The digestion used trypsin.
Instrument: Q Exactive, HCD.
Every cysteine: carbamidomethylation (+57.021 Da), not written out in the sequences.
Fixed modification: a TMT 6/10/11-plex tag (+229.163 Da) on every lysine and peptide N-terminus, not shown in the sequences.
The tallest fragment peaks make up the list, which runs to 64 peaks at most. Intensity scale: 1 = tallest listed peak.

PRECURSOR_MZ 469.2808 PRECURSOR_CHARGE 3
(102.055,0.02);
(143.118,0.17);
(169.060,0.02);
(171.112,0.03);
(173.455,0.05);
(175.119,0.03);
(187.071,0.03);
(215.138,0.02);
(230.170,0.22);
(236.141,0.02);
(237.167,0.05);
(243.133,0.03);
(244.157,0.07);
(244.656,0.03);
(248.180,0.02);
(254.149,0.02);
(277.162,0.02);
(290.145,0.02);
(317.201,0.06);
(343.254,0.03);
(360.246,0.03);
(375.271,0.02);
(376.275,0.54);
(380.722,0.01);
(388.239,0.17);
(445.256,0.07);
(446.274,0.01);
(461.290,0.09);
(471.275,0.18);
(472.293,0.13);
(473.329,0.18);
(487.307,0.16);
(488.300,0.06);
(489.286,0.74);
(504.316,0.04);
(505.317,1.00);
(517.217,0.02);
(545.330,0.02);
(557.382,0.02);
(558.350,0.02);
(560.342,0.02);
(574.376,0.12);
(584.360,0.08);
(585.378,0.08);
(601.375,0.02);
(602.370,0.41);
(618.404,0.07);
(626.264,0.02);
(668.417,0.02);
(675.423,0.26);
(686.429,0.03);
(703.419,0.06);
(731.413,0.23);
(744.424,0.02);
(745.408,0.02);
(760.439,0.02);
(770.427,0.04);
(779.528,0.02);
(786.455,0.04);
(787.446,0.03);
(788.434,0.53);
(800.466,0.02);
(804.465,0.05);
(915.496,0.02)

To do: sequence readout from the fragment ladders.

Precursor m/z 469.2808 at 3+ works out to 1404.821 Da neutral mass.

y series read C-terminus first; origin at water plus a proton (19.018):
y1 376.275: +357.257 = K(+229.16)
y2 505.317: +129.042 = E
y3 618.404: +113.087 = L/I
y4 675.423: +57.019 = G
y5 804.465: +129.042 = E
Remainder from the last y ion to MH+: 601.36 = residues not identified by this step

The b ladder begins at 1.007 (a proton) and is read from the N-terminus:
b1 317.201: +316.194 = S with the terminal +229.16
b2 388.239: +71.038 = A
b3 489.286: +101.047 = T
b4 602.370: +113.084 = L/I
b5 731.413: +129.043 = E
b6 788.434: +57.021 = G
How far from the last b ion to MH+ minus water? 599.38 = residues not identified by this step

For the matched peptide, SATIEGIEK, the calculated mass is 1404.823 Da. The steps do not tell L from I, so the letters chosen there are not shown by the ladders.

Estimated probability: 99%
Interpreted peaks: 102.055 (Imm-E), 143.118 (GI-CO internal), 169.060 (EG-H2O internal), 171.112 (GI internal), 187.071 (EG internal), 215.138 (TI internal), 230.170 (cleaved tag), 243.133 (IE internal), 244.157 (y2-H2O^2+), 317.201 (b1), 360.246 (a2), 376.275 (y1), 388.239 (b2), 461.290 (a3), 471.275 (b3-H2O), 487.307 (y2-H2O), 489.286 (b3), 505.317 (y2), 574.376 (a4), 584.360 (b4-H2O), 601.375 (y3-NH3), 602.370 (b4), 618.404 (y3), 675.423 (y4), 703.419 (precursor^2+), 731.413 (b5), 760.439 (a6), 770.427 (b6-H2O), 786.455 (y5-H2O), 787.446 (y5-NH3), 788.434 (b6), 804.465 (y5)